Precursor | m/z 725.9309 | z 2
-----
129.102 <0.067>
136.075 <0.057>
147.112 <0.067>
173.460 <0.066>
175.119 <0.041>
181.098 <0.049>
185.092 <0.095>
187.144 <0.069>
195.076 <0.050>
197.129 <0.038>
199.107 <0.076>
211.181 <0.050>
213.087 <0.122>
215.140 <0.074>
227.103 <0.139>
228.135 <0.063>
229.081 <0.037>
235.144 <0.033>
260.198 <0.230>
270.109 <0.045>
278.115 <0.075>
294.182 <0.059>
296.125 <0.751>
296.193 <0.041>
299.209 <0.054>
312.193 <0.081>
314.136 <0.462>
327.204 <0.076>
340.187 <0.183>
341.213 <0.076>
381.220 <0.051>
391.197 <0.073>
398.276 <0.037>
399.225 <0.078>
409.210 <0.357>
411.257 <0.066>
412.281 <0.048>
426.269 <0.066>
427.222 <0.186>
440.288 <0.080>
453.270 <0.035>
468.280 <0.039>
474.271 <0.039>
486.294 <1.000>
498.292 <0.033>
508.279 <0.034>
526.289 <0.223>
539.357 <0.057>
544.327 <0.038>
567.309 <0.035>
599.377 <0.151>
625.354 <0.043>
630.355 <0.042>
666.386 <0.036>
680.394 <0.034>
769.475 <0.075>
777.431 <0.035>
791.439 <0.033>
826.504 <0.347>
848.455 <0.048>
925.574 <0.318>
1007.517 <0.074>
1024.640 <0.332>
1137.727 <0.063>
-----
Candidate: DPTIVVGGILPEIK
P(correct): 99%
Formula: C67H115N15O20 | Precursor mass error: +2.0 ppm | Share of listed intensity explained: 80% | Backbone bonds with an ion: 9 of 13 | Protein: UDP-N-acetylmuramate--L-alanine ligase (murC, Q8RDQ2) | Residues: 135-148 | Order not shown by the fragments: D1-P2, G7-I9, P11-E12
Assignments: 129.10 is y1-H2O, 147.11 is y1, 181.10 is PT-H2O internal, 185.09 is a2, 187.14 is TI-CO internal, 195.08 is b2-H2O, 197.13 is TI-H2O internal, 199.11 is PT internal, 213.09 is b2, 215.14 is TI internal, 227.10 is PE internal, 228.14 is GGI internal, 260.20 is y2, 294.18 is PTI-H2O internal, 296.13 is b3-H2O, 312.19 is PTI internal, 314.14 is b3, 327.20 is VGGI internal, 340.19 is LPE internal, 399.23 is a4, 409.21 is b4-H2O, 427.22 is b4, 453.27 is ILPE internal, 468.28 is y4-H2O, 486.29 is y4, 498.29 is a5, 508.28 is b5-H2O, 526.29 is b5, 599.38 is y5, 625.35 is b6, 826.50 is y8, 925.57 is y9, 1024.64 is y10, 1137.73 is y11

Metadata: Sample origin: Fusobacterium nucleatum subsp. nucleatum ATCC 23726. Sample conditions: strain: ATCC 23726. The proteins underwent trypsin digestion. The mass spectrometer used was Orbitrap Fusion, with HCD as the fragmentation method.